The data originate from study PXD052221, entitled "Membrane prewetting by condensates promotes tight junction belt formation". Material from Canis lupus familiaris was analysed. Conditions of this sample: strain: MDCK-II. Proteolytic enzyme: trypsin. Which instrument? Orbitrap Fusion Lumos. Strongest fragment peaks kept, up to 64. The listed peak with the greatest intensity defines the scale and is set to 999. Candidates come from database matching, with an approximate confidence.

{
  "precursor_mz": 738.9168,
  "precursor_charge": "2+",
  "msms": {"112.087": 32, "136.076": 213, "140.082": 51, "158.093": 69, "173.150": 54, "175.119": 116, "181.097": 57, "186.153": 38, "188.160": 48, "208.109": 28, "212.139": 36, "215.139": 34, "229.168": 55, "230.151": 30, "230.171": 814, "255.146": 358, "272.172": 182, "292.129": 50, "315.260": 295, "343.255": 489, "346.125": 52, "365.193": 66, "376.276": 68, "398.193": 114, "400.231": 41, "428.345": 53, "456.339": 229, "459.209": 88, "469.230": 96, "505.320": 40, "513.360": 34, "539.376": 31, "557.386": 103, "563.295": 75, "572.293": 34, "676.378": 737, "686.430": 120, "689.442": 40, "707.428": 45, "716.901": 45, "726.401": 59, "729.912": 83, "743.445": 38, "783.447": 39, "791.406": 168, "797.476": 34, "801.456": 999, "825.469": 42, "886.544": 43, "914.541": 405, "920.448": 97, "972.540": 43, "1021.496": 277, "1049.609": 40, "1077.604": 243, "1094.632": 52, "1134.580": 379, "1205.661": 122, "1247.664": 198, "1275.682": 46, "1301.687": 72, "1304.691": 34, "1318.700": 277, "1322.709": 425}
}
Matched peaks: 801.46 -> b5 | 230.17 -> cleaved tag | 676.38 -> y5 | 343.26 -> b1 | 914.54 -> b6 | 1134.58 -> y9 | 255.15 -> y2-NH3 | 315.26 -> a1 | 1021.50 -> y8 | 1077.60 -> b7 | 456.34 -> b2 | 136.08 -> imm Y | 272.17 -> y2 | 791.41 -> y6 | 1205.66 -> b8 | 686.43 -> b4 | 175.12 -> y1 | 557.39 -> b3 | 920.45 -> y7 | 459.21 -> internal LTED | 729.91 -> parent-H2O++ | 563.30 -> y4 | 158.09 -> y1-NH3 | 428.35 -> a2 | 346.13 -> internal TED | 292.13 -> internal YQ | 886.54 -> a6 | 400.23 -> y3 | 1049.61 -> a7 | 783.45 -> b5-H2O | 215.14 -> internal LT | 112.09 -> imm R-NH3 | 539.38 -> b3-H2O
Sequence: (tmt)-LLTEDIYQPR, probability 99%
Mods: a TMT 6/10/11-plex tag on the N-terminus | Bonds covered: 9 of 9 | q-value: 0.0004 | Taxon: Bos taurus | Measured neutral mass: 1475.819 Da | Stretches of unproven order: none